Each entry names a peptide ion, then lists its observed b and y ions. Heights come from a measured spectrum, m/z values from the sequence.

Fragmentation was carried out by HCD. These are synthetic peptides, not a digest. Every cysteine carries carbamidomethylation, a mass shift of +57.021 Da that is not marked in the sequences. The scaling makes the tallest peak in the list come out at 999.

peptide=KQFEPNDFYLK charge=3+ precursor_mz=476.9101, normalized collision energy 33
147.113 999 y_1
257.161 256 b_2
260.197 768 y_2
267.140 49 b_4^2
404.229 658 b_3
423.260 878 y_3
448.729 207 y_7^2
533.272 804 b_4
570.329 560 y_4
630.325 122 b_5
685.356 548 y_5
744.367 49 b_6
799.398 292 y_6
859.394 146 b_7
896.451 171 y_7

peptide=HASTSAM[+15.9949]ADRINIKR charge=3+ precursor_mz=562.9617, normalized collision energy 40
175.119 754 y_1
209.103 999 b_2
278.130 20 b_6^2
296.135 41 b_3
303.214 61 y_2
400.267 387 y_6^2
416.298 41 y_3
457.780 41 y_7^2
493.299 82 y_8^2
530.341 61 y_4
555.252 41 b_6
643.425 82 y_5
739.891 102 y_13^2
775.409 82 y_14^2

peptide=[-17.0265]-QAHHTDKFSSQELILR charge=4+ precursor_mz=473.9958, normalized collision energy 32
175.119 280 y_1
201.147 30 y_3^2
257.689 30 y_4^2
288.203 589 y_2
320.135 120 b_3
337.138 20 b_6^2
374.837 30 b_10^3
401.287 999 y_3
417.523 20 b_11^3
457.194 150 b_4
460.537 10 b_12^3
474.720 60 b_8^2
514.371 549 y_4
518.236 70 b_9^2
558.242 50 b_5
561.752 100 b_10^2
625.781 80 b_11^2
643.414 280 y_5
673.269 150 b_6
690.302 150 b_12^2
746.844 10 b_13^2
801.364 30 b_7
1035.464 10 b_9

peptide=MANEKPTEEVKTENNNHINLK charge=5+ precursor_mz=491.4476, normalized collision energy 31
147.113 563 y_1
203.085 183 b_2
244.166 98 y_4^2
260.197 155 y_2
312.695 113 y_5^2
369.716 56 y_6^2
374.240 281 y_3
442.237 113 y_11^3
446.170 42 b_4
453.559 42 b_12^3
475.260 211 y_12^3
483.759 127 y_8^2
487.324 295 y_4
548.281 56 y_9^2
561.288 98 y_14^3
594.971 70 y_15^3
598.805 492 y_10^2
624.383 113 y_5
627.322 999 y_16^3
662.852 295 y_11^2
670.020 155 y_17^3
679.835 84 b_12^2
772.366 70 b_7
776.908 127 y_13^2
841.429 183 y_14^2
891.953 183 y_15^2
940.479 239 y_16^2
966.512 84 y_8
1030.451 42 b_9
1095.554 56 y_9
1196.602 70 y_10

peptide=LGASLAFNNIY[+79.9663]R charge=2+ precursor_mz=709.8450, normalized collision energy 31
171.113 220 b_2
175.119 70 y_1
242.150 130 b_3
329.182 140 b_4
418.149 130 y_2
442.266 40 b_5
453.697 20 y_6^2
489.216 20 y_7^2
513.303 20 b_6
531.233 70 y_3
545.758 20 y_8^2
645.276 160 y_4
759.319 390 y_5
906.387 809 y_6
977.424 999 y_7
1090.508 230 y_8
1177.540 170 y_9
1248.577 30 y_10
1305.599 70 y_11

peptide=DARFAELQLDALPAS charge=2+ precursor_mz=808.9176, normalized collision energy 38
177.087 70 y_2
187.071 30 b_2
274.140 999 y_3
343.172 70 b_3
387.224 40 y_4
402.206 80 b_7^2
466.235 60 b_8^2
490.241 30 b_4
522.777 20 b_9^2
561.278 90 b_5
690.321 430 b_6
803.405 230 b_7
931.463 290 b_8
1044.547 100 b_9
1159.574 769 b_10
1230.611 300 b_11
1343.695 130 b_12

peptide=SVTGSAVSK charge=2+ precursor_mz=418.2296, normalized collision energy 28
147.113 100 y_1
187.108 240 b_2
234.145 110 y_2
288.155 20 b_3
325.179 30 y_7^2
333.213 50 y_3
404.250 40 y_4
491.282 60 y_5
548.304 160 y_6
649.352 999 y_7

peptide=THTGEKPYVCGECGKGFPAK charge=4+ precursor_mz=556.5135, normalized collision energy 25
147.113 106 y_1
239.114 468 b_2
315.203 42 y_3
340.162 64 b_3
432.723 64 y_8^2
507.256 42 b_9^2
519.293 42 y_5
523.911 191 y_14^3
525.755 42 y_10^2
526.226 21 b_5
605.771 106 y_11^2
628.631 149 y_17^3
636.950 42 b_17^3
654.321 42 b_6
655.305 85 y_12^2
662.313 999 y_18^3
680.304 42 b_12^2
692.980 128 b_19^3
704.409 21 y_7
736.837 42 y_13^2
785.363 128 y_14^2

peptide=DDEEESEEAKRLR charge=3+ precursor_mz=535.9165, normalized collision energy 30
175.119 50 y_1
231.061 390 b_2
288.203 10 y_2
322.222 30 y_5^2
360.104 140 b_3
386.743 60 y_6^2
451.264 80 y_7^2
489.146 40 b_4
494.780 500 y_8^2
559.302 859 y_9^2
623.823 999 y_10^2
688.344 809 y_11^2
745.858 70 y_12^2

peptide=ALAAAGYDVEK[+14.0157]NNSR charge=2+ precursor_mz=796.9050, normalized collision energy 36
175.119 80 y_1
185.128 889 b_2
256.166 999 b_3
262.151 60 y_2
327.203 330 b_4
376.194 60 y_3
398.240 60 b_5
430.733 200 y_7^2
455.261 40 b_6
488.246 90 y_8^2
490.237 160 y_4
569.778 140 y_9^2
598.289 420 y_10^2
618.325 10 b_7
632.347 370 y_5
633.807 390 y_11^2
669.326 509 y_12^2
704.844 569 y_13^2
733.352 40 b_8
761.390 410 y_6
860.458 579 y_7
975.485 470 y_8
1138.549 240 y_9
1195.570 919 y_10
1217.616 10 b_12
1266.607 669 y_11
1337.644 350 y_12
1408.682 210 y_13

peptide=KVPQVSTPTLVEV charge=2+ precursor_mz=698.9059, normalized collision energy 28
118.086 77 y_1
228.171 211 b_2
247.129 365 y_2
346.197 173 y_3
453.282 77 b_4
469.769 96 b_9^2
526.311 346 b_10^2
552.350 192 b_5
575.845 269 b_11^2
639.382 115 b_6
640.366 154 b_12^2
657.382 135 y_6
740.430 250 b_7
938.531 384 b_9
1051.615 999 b_10
1150.683 692 b_11
1169.641 96 y_11
1279.726 58 b_12